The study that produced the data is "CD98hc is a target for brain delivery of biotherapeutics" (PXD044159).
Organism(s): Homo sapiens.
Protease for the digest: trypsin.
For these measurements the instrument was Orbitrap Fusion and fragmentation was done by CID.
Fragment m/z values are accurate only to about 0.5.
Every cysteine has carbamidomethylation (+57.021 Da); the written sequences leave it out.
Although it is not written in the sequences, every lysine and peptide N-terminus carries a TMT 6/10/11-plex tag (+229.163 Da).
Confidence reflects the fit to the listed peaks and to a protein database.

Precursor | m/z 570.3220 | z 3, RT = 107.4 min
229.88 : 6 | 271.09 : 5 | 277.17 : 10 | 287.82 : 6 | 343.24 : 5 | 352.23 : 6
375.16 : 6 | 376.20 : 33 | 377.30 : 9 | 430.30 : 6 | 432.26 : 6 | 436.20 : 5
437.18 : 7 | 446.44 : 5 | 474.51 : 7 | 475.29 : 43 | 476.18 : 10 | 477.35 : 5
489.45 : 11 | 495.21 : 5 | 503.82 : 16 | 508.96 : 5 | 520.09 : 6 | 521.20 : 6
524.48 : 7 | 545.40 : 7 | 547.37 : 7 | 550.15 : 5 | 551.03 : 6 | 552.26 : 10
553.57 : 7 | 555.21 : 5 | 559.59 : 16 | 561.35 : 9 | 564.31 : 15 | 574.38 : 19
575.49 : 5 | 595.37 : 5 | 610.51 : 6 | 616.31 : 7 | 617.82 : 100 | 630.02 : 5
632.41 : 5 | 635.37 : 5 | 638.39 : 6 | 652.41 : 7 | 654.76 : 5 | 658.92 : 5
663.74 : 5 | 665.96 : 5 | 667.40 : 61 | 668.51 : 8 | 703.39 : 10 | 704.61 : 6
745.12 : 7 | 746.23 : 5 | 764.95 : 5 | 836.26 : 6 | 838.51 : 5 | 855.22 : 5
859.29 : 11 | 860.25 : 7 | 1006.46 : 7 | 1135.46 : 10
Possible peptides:
1) SLGEENFEVVK (confident)
Chemical formula: C71[13C]8H127N15[15N]2O24
Intensity explained: 56%
Cleavages seen: 6 of 10
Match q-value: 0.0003
From protein: Matrilin-2 (MATN2, O00339)
Residues: 665-675
Measured neutral mass: 1707.944 Da
Order not shown by the fragments: S1-E4, E5-N6
Ion assignments: 617.82 -> b9++, 667.40 -> b10++, 475.29 -> y2, 376.20 -> y1, 574.38 -> y3, 503.82 -> b7++, 564.31 -> precursor-H2O+++, 859.29 -> b6, 1135.46 -> b8, 476.18 -> y2 isotope, 703.39 -> y4, 377.30 -> y1 isotope, 860.25 -> b6 isotope, 616.31 -> b4, 547.37 -> y7++, 1006.46 -> b7, 575.49 -> y3 isotope